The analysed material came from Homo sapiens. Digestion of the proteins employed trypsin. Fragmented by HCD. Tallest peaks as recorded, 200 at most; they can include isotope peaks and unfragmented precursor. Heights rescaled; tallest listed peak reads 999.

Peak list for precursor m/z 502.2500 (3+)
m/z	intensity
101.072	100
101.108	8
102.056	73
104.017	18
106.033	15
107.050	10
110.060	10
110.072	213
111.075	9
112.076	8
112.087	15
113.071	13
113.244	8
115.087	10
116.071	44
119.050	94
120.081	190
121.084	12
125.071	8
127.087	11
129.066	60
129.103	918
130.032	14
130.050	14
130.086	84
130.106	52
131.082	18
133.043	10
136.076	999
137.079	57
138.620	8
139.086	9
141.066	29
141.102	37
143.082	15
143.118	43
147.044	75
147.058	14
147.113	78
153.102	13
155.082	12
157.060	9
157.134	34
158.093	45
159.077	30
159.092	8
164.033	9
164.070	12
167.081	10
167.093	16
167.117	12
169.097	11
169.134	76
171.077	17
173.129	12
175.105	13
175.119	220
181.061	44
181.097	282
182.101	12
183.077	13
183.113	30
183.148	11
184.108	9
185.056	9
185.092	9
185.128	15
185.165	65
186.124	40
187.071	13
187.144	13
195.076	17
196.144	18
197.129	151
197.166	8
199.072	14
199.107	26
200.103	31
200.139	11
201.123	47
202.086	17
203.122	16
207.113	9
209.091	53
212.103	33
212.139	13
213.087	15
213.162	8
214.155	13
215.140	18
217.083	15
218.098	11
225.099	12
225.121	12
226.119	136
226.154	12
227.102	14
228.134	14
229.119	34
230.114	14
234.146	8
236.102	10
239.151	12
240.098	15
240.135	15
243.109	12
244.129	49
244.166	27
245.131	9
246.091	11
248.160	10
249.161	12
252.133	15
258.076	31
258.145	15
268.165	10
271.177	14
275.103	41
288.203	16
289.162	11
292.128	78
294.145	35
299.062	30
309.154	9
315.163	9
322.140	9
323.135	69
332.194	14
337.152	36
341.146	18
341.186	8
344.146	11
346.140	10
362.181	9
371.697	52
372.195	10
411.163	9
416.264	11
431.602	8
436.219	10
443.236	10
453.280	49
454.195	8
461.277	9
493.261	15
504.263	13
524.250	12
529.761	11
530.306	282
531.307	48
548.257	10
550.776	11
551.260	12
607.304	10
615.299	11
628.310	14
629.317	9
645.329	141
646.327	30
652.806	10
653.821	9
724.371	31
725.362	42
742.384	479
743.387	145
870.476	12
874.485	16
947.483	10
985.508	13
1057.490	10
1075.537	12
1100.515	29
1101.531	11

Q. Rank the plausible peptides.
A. YQIDDKPN[+0.9840]NQIR
Match confidence: 95%

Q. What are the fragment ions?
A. imm. Q at 101.072; imm. K at 101.108; imm. R-NH3 at 112.087; imm. Y at 136.076; imm. Y isotope at 137.079; y1-NH3 at 158.093; y1 at 175.119; y2-NH3 at 271.177; b2-NH3 at 275.103; y2 at 288.203; b2 at 292.128; IDD internal at 344.146; y6(2+) at 371.697; y6(2+) isotope at 372.195; y3 at 416.264; y8(2+) at 493.261; y4 at 530.306; y4 isotope at 531.307; y9(2+) at 550.776; y10(2+) at 607.304; y5-NH3 at 628.310; y5-NH3 isotope at 629.317; y5 at 645.329; y5 isotope at 646.327; y6-NH3 at 725.362; y6 at 742.384; y6 isotope at 743.387; y7 at 870.476; y8 at 985.508

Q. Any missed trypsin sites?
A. None.

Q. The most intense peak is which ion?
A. The ion imm. Y gives the peak at m/z 136.076; it corresponds to the immonium ion of tyrosine.